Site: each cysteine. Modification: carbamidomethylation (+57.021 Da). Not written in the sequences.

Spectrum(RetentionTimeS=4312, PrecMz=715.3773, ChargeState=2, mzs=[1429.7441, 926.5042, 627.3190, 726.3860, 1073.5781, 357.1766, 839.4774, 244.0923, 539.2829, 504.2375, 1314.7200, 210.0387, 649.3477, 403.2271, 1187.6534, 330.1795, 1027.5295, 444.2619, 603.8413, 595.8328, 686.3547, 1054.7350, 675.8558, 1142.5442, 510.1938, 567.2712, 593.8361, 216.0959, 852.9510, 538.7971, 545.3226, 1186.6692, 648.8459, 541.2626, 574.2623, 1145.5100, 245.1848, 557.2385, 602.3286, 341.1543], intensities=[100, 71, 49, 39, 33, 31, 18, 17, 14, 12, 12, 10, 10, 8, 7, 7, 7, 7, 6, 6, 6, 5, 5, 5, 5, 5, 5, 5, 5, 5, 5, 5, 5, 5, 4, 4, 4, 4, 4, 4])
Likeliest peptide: DQLFSIVSHDLR
Confidence: 0.99
Calculated monoisotopic mass: 1428.7361 Da; Precursor error: +2.7 ppm; Backbone bonds with an ion: 9 of 11; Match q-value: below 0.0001; Residues the ladder does not order: S8-H9, L11-R12
Ion assignments: 403.2271 is y3 | 627.3190 is y5 | 726.3860 is y6 | 839.4774 is y7 | 926.5042 is y8 | 1073.5781 is y9 | 1186.6692 is y10 | 593.8361 is y10++ | 1314.7200 is y11 | 244.0923 is b2 | 357.1766 is b3 | 504.2375 is b4 | 1027.5295 is b9 | 1142.5442 is b10 | 648.8459 is y11-H2O++ | 649.3477 is y11-NH3++ | 686.3547 is b6-H2O | 216.0959 is a2 | 1429.7441 is precursor

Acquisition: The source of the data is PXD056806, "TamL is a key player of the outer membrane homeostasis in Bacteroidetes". The biological material was derived from Flavobacterium johnsoniae. Sample details: medium: CYE medium. The digesting enzyme was trypsin. The experiment used timsTOF Pro as its mass spectrometer.